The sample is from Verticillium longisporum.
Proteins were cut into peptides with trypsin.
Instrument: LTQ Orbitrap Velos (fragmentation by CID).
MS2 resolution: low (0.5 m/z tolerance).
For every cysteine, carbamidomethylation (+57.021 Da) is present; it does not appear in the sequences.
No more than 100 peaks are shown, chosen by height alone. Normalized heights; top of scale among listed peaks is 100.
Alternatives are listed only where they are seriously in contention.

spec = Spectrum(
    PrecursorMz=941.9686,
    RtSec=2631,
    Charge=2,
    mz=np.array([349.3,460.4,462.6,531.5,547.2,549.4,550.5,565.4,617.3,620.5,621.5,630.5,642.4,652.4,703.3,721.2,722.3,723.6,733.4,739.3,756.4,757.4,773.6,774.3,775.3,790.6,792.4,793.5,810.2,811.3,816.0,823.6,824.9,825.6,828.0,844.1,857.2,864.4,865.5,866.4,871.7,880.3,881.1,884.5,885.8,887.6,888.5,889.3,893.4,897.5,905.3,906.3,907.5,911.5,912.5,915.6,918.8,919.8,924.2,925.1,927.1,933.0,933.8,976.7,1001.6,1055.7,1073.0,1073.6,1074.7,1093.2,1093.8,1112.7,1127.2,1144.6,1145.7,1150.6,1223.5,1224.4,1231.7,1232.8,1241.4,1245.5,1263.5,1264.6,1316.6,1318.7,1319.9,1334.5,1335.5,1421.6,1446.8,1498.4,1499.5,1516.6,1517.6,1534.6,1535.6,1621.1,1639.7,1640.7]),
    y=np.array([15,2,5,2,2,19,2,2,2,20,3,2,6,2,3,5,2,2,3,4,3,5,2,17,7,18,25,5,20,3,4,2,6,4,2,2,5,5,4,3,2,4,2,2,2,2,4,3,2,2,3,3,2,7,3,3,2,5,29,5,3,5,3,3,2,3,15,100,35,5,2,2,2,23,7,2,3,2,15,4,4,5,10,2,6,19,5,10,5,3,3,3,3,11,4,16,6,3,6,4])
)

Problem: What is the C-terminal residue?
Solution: That is arginine (R).

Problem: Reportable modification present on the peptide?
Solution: The answer is no.

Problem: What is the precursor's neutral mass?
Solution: 1881.923 Da; that is (m/z − 1.00728) times 2.

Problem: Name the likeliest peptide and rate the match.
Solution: AYTTQSSAPWGLASISSR (prob. 0.99)

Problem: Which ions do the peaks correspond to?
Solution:
ion	m/z
y3	349.3
b5-H2O	547.2
y5	549.4
y5 isotope	550.5
y6	620.5
y6 isotope	621.5
b7-H2O	721.2
y7	733.4
b7	739.3
y15++	774.3
y8	790.6
b8-H2O	792.4
b8	810.2
b8 isotope	811.3
y10-H2O	1055.7
y10	1073.6
y10 isotope	1074.7
y11	1144.6
y11 isotope	1145.7
b11	1150.6
y12	1231.7
y12 isotope	1232.8
b12-H2O	1245.5
b12	1263.5
b12 isotope	1264.6
b13-H2O	1316.6
y13	1318.7
y13 isotope	1319.9
b13	1334.5
b13 isotope	1335.5
b14	1421.6
y14	1446.8
b15-H2O	1516.6
b15-H2O isotope	1517.6
b15	1534.6
b15 isotope	1535.6

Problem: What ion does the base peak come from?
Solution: At m/z 1073.6 the ion is y10, which denotes the last 10 residues (PWGLASISSR), charge 1+.

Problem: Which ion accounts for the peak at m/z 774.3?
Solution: What appears at m/z 774.3 is y15++, namely the last 15 residues (TQSSAPWGLASISSR), charge 2+.